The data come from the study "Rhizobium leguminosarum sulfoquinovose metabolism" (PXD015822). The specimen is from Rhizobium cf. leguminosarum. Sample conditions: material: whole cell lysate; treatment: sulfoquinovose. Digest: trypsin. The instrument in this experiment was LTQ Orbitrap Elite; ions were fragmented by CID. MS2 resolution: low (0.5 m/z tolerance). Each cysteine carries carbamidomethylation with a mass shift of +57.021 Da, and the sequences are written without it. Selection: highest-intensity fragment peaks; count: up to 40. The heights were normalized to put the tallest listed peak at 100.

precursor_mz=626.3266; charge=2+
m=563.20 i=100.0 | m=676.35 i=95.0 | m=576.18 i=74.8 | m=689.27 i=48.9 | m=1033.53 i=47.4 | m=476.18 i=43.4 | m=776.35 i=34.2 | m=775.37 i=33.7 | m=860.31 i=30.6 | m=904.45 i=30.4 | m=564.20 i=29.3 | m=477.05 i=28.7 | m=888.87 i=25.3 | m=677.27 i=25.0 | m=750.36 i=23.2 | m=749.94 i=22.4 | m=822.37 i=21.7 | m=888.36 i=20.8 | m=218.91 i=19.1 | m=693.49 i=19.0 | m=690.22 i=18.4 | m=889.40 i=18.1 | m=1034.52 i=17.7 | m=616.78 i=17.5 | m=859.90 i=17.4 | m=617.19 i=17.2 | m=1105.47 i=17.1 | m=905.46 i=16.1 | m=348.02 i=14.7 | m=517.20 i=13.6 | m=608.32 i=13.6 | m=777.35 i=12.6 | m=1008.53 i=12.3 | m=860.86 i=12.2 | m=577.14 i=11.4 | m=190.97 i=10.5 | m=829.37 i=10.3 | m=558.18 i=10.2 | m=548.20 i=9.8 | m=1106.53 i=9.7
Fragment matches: 476.18 is y4, 563.20 is y5, 676.35 is y6, 775.37 is y7, 904.45 is y8, 1033.53 is y9, 517.20 is y9^2+, 218.91 is b2, 348.02 is b3, 576.18 is b5, 689.27 is b6, 776.35 is b7, 1105.47 is b10, 558.18 is b5-18, 190.97 is a2, 548.20 is a5, 617.19 is parent-18^2+, 564.20 is y5 iso1, 577.14 is b5 iso1, 677.27 is y6 iso1, 690.22 is b6 iso1, 777.35 is b7 iso1, 905.46 is y8 iso1, 1034.52 is y9 iso1, 1106.53 is b10 iso1
Interpretation: AFEEVISSLEK, 99%
Precursor mass error: -0.6 ppm
Intensity explained: 72%
Cleavages seen: 7 of 10
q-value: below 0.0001
Stretches of unproven order: A1-F2, S8-E10